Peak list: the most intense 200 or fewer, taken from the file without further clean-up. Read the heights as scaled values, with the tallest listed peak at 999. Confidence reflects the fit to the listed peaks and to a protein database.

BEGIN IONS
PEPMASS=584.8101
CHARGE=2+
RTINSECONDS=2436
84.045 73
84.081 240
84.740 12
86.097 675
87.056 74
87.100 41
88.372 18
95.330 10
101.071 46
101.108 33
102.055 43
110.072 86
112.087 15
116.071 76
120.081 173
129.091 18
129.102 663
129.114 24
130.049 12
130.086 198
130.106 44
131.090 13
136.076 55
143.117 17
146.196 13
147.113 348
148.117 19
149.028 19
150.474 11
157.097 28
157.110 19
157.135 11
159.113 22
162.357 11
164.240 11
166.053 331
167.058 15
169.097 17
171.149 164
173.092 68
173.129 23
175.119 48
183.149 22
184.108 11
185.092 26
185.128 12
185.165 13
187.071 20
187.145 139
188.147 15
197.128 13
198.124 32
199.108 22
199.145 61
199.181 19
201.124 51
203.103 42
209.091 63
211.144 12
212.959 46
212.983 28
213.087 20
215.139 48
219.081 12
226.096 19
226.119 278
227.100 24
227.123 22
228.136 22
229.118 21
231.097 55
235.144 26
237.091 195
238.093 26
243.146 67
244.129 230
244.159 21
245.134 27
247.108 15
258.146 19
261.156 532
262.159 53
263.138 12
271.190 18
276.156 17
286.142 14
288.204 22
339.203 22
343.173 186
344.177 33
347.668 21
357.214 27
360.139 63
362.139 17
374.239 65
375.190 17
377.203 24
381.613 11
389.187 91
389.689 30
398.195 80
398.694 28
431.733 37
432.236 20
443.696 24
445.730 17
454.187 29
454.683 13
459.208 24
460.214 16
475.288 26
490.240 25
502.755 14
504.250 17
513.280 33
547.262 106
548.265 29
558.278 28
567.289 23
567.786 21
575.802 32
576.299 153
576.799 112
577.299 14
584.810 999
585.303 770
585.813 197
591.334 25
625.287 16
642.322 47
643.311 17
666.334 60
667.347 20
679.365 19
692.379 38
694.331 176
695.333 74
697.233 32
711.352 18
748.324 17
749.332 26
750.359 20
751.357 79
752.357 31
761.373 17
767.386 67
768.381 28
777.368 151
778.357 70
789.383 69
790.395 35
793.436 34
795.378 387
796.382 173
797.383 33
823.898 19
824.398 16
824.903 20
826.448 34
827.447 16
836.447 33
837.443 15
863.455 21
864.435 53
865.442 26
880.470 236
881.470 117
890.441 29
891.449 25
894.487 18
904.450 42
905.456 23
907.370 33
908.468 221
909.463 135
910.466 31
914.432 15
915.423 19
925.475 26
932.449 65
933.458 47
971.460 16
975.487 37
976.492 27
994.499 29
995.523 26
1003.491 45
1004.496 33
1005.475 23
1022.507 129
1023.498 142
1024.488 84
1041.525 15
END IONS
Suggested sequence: RADFGFTINK - high
Modified residues: none | Chemical formula: C53H81N15O15 | Theoretical neutral mass: 1167.6037 Da | Precursor mass error: +1.7 ppm | Explained intensity: 59% | Taxon: Bos taurus | Neutral mass: 1167.606 Da | Order not fixed by the main ion series: R1-D3
Peak assignments:
Imm-K-NH3 84.081
Imm-L/I 86.097
Imm-N 87.056
Imm-L/I 13C 87.100
Imm-K 101.108
Imm-R-NH3 112.087
Imm-F 120.081
y1-H2O 129.102
a1 129.114
y1-NH3 130.086
y1-NH3 13C 131.090
y1 147.113
y1 13C 148.117
int. AD 187.071
int. TI-CO 187.145
int. TI-CO 13C 188.147
int. TI-H2O 197.128
int. TI 215.139
int. IN 228.136
y2-H2O 243.146
y2-NH3 244.129
y2-NH3 13C 245.134
y2 261.156
y2 13C 262.159
b3 343.173
b3 13C 344.177
b6^2 347.668
y3-NH3 357.214
y3 374.239
b7-H2O^2 389.187
b7-H2O^2 13C 389.689
b7^2 398.195
b7^2 13C 398.694
b8-H2O^2 445.730
y4 475.288
b4 490.240
b9-H2O^2 502.755
b5 547.262
b5 13C 548.265
parent-H2O^2 575.802
parent-NH3^2 576.299
parent-NH3^2 13C 576.799
parent-NH3^2 13C2 577.299
parent^2 584.810
a6 666.334
b6 694.331
b6 13C 695.333
a7 767.386
b7-H2O 777.368
b7-NH3 778.357
b7 795.378
b7 13C 796.382
b7 13C2 797.383
y7 826.448
y7 13C 827.447
a8 880.470
a8 13C 881.470
b8 908.468
b8 13C 909.463
b8 13C2 910.466
y9-H2O 994.499
b9-NH3 1005.475
b9 1022.507

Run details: Sample source (organism): Bos taurus. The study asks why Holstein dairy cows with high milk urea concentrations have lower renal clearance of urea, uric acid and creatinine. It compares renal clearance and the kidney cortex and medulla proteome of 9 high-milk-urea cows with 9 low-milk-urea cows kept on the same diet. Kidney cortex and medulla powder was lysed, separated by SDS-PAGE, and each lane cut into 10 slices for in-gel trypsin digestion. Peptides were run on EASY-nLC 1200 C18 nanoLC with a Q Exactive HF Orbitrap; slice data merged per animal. The sample: strain: German Holstein; material: kidney cortex and medulla; medium: total mixed ration, 15% crude protein. Proteins were proteolysed with trypsin. Recorded on Q Exactive HF.